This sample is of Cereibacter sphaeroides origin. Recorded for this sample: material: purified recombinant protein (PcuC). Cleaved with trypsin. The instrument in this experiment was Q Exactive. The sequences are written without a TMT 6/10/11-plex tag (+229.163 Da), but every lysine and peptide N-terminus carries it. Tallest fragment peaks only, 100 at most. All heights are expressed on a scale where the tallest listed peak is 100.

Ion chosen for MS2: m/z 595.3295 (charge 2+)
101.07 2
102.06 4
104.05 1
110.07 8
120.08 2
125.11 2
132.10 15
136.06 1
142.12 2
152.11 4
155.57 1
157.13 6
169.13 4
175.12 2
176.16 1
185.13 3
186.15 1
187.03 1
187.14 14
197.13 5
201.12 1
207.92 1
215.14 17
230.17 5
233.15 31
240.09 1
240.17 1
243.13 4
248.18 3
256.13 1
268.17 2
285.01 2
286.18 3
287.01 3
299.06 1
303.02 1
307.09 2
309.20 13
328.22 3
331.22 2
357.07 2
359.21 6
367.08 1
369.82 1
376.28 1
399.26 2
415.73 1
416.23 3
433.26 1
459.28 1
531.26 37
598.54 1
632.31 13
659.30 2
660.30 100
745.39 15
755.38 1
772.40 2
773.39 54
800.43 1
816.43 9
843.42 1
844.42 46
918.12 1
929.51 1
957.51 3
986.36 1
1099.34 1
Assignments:
Imm-E	102.06
y1	132.10
internal-IA-CO	157.13
internal-IA	185.13
y2-H2O	215.14
whole tag	230.17
y2	233.15
internal-EI	243.13
internal-ALT-H2O	268.17
internal-ALT	286.18
y3-H2O	328.22
a1	331.22
b1	359.21
y4-H2O	399.26
b2	416.23
b3	531.26
a4	632.31
b4	660.30
a5	745.39
b5-H2O	755.38
b5	773.39
a6	816.43
b6	844.42
a7	929.51
b7	957.51
Match: EGDEIALTL, very high
Mods: only the fixed ones
Calculated monoisotopic mass: 1188.6441 Da
Precursor error: +0.3 ppm
Matched intensity: 79%
Cleavages seen: 8 of 8
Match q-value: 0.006
Protein: Copper chaperone PCu(A)C (D1114_16400, A0AAX1UHT2)
Position in protein: 119-127
Organism: Cereibacter sphaeroides
Termini: one end was not made by the enzyme
Order not shown by the fragments: none